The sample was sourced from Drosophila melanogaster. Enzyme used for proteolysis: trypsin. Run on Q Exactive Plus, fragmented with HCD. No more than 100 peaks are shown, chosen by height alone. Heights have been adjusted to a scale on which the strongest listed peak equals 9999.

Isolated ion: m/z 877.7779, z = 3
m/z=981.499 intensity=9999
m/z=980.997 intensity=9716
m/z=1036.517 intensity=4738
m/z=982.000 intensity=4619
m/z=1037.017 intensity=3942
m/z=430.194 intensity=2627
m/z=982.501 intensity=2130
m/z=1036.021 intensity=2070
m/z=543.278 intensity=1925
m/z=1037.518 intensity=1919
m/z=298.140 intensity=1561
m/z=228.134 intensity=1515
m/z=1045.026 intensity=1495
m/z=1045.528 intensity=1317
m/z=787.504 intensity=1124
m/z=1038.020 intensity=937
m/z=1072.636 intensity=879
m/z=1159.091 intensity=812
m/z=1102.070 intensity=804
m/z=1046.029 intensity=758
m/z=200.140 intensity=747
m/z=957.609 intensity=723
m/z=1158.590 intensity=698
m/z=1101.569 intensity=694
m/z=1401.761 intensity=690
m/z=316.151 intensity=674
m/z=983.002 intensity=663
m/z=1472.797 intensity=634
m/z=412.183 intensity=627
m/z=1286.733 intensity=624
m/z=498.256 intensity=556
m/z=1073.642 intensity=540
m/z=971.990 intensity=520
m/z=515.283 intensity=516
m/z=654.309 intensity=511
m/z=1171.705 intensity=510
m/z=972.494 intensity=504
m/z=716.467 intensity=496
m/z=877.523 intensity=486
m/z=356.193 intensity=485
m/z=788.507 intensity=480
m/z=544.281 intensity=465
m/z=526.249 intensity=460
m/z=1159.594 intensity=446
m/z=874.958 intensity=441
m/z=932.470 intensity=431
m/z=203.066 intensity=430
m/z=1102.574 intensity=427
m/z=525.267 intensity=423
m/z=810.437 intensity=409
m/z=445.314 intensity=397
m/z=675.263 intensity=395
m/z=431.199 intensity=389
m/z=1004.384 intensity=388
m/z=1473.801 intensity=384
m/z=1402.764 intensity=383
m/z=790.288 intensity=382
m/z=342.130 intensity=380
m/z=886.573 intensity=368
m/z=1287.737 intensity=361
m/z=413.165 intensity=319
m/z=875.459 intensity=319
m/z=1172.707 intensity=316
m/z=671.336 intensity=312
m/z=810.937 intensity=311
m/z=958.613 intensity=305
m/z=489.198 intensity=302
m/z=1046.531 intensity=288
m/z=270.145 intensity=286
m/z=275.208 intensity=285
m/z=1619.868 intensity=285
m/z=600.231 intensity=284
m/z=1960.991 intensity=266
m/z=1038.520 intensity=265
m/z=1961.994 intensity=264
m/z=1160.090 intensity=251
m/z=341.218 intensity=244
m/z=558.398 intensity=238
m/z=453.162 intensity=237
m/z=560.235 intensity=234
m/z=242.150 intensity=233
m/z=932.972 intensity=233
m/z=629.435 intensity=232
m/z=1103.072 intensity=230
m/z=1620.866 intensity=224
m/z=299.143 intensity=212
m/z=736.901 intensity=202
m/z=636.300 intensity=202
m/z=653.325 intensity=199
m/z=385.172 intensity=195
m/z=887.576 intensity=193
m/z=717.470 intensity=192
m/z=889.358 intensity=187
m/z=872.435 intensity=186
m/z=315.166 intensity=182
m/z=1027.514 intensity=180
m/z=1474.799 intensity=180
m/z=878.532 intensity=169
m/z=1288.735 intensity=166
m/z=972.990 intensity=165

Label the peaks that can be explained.
y2 +KK 275.21, y4 +GL 445.31, y5 +L 558.40, y6 +A 629.44, y7 +S 716.47, y8 +A 787.50, y9 +V 886.57, y10 +A 957.61, y11 +D 1072.64, y12 +V 1171.71, y13 +D 1286.73, y14 +D 1401.76, y15 +A 1472.80, y15²⁺ 736.90, y16 +F 1619.87, y16²⁺ 810.44, y17²⁺ +E 874.96, y18²⁺ +D 932.47, y19 +P 1960.99, y19²⁺ 981.00, y20²⁺ +Q 1045.03, y21²⁺ +I 1101.57, y22²⁺ +N 1158.59, b2 +DS 203.07, b3 +I 316.15, b4 +N 430.19, b5 +I 543.28, b6 +Q 671.34, y19-H2O²⁺ 971.99, y20-H2O²⁺ 1036.02, y20-NH3²⁺ 1036.52, b3-H2O 298.14, b4-H2O 412.18, b4-NH3 413.17, b5-H2O 525.27, b5-NH3 526.25, b6-H2O 653.33, b6-NH3 654.31, a5 515.28, int. IN-CO 200.14, int. IN 228.13, int. IQ 242.15, int. SIN 315.17, int. INI 341.22, int. PDE 342.13, int. NIQ 356.19, int. PDEF 489.20, int. PDEFA 560.24, int. PDEFAD 675.26, b3-H2O M+1 299.14, b4 M+1 431.20, b5 M+1 544.28, y7 M+1 717.47, y8 M+1 788.51, y16²⁺ M+1 810.94, y17²⁺ M+1 875.46, y9 M+1 887.58, y18²⁺ M+1 932.97, y10 M+1 958.61, y19-H2O²⁺ M+1 972.49, y19-H2O²⁺ M+2 972.99, y19²⁺ M+1 981.50, y19²⁺ M+2 982.00, y19²⁺ M+3 982.50, y20-NH3²⁺ M+1 1037.02, y20-NH3²⁺ M+2 1037.52, y20-NH3²⁺ M+3 1038.02, y20²⁺ M+1 1045.53, y20²⁺ M+2 1046.03, y20²⁺ M+3 1046.53, y11 M+1 1073.64, y21²⁺ M+1 1102.07, y21²⁺ M+2 1102.57, y21²⁺ M+3 1103.07, y22²⁺ M+1 1159.09, y22²⁺ M+2 1159.59, y22²⁺ M+3 1160.09, y12 M+1 1172.71, y13 M+1 1287.74, y13 M+2 1288.74, y14 M+1 1402.76, y15 M+1 1473.80, y15 M+2 1474.80, y16 M+1 1620.87, y19 M+1 1961.99

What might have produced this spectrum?
DSINIQPDEFADDVDAVASALGLKK, very strong

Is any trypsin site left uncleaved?
Missed cleavages: 1; C-terminal to K24.

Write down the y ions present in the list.
y2, y4, y5, y6, y7, y8, y9, y10, y11, y12, y13, y14, y15, y16, y17, y18, y19, y20, y21 and y22.